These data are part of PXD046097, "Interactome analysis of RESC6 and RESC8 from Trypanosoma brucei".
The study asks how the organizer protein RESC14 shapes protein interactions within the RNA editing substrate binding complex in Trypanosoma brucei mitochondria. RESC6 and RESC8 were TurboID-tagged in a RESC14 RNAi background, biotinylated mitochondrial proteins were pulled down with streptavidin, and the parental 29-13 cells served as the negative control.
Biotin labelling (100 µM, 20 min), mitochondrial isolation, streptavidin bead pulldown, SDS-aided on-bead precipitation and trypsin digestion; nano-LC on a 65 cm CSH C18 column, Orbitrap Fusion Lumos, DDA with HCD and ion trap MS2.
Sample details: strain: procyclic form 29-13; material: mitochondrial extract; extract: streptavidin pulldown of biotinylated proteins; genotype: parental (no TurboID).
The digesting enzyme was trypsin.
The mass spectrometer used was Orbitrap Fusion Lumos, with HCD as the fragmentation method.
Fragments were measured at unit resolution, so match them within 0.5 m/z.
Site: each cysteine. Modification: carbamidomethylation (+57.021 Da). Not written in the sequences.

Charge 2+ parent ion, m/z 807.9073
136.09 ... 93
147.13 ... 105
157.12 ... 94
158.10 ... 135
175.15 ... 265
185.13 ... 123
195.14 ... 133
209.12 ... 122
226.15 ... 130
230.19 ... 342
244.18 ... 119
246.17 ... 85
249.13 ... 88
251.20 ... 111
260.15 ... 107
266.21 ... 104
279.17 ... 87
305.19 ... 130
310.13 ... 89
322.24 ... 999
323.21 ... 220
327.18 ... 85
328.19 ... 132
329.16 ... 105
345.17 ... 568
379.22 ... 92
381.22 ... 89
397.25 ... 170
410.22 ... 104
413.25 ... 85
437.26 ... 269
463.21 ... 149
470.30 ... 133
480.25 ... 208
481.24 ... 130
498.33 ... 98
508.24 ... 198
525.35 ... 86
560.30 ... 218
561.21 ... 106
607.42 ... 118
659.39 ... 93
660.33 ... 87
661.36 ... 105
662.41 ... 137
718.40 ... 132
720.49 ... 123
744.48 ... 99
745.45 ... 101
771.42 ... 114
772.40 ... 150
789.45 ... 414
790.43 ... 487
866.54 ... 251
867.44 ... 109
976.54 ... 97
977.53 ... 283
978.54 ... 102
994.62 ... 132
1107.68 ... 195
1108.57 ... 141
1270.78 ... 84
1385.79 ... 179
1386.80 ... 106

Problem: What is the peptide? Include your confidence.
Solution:
  TQDYIQGFHQHLK: 99%

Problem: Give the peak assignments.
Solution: immonium Y (136.09), y1 (147.13), b2 (230.19), y2 (260.15), b3-H2O (327.18), b3-NH3 (328.19), b3 (345.17), y3-H2O (379.22), y3 (397.25), a4 (480.25), b4 (508.24), y4 (525.35), y5 (662.41), b7-NH3 (789.45), y7 (866.54), y7 M+1 (867.44), y8-NH3 (977.53), y8-NH3 M+1 (978.54), y8 (994.62), y9 (1107.68), y9 M+1 (1108.57), y10 (1270.78), y11 (1385.79), y11 M+1 (1386.80)

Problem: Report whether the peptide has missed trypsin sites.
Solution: Missed sites: 0.

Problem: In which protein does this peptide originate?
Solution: Uncharacterized protein (Tb09.211.1900, Q38DW4), residues 236 to 248.

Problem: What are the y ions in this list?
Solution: y1, y2, y3, y4, y5, y7, y8, y9, y10 and y11.